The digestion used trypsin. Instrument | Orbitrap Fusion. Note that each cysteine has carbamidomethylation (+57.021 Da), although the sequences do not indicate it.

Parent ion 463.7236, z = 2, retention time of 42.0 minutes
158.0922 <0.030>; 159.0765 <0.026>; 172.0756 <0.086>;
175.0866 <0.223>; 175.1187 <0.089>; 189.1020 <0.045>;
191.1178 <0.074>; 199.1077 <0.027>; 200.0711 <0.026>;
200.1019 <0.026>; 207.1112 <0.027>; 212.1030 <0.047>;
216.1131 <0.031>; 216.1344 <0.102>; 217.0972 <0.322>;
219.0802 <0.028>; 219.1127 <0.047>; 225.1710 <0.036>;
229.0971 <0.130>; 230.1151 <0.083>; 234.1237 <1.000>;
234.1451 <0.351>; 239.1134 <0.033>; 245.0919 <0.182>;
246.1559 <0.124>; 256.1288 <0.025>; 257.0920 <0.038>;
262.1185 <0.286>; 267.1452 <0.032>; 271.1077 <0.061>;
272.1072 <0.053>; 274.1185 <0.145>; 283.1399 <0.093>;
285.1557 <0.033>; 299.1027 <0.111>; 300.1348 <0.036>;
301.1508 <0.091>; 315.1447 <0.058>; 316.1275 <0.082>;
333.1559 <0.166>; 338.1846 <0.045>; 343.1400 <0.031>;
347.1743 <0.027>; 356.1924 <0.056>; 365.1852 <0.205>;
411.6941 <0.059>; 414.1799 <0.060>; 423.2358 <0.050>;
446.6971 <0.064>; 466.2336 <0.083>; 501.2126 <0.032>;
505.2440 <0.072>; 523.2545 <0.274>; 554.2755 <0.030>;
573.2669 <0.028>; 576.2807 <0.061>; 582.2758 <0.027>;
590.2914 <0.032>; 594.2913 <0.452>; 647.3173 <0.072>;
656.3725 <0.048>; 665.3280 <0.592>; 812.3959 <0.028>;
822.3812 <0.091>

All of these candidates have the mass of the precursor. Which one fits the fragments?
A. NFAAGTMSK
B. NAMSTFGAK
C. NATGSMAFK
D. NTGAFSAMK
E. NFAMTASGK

NFAAGTMSK, choice A. Matched fragment ions of the b and y series: 9 for A, 1 for B, 1 for C, 1 for D and 5 for E.

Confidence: confident
Fragment assignments:
GT internal 159.0765
FA-CO internal 191.1178
AAG internal 200.1019
AGT-H2O internal 212.1030
y(2)-H2O 216.1344
MS internal 219.0802
FA internal 219.1127
AGT internal 230.1151
a(2) 234.1237
y(2) 234.1451
b(2)-NH3 245.0919
b(2) 262.1185
AAGT internal 301.1508
b(3)-H2O 315.1447
b(3)-NH3 316.1275
b(3) 333.1559
y(3)-H2O 347.1743
y(3) 365.1852
y(4) 466.2336
y(5)-H2O 505.2440
y(5) 523.2545
y(6)-H2O 576.2807
y(6) 594.2913
y(7)-H2O 647.3173
y(7) 665.3280
y(8) 812.3959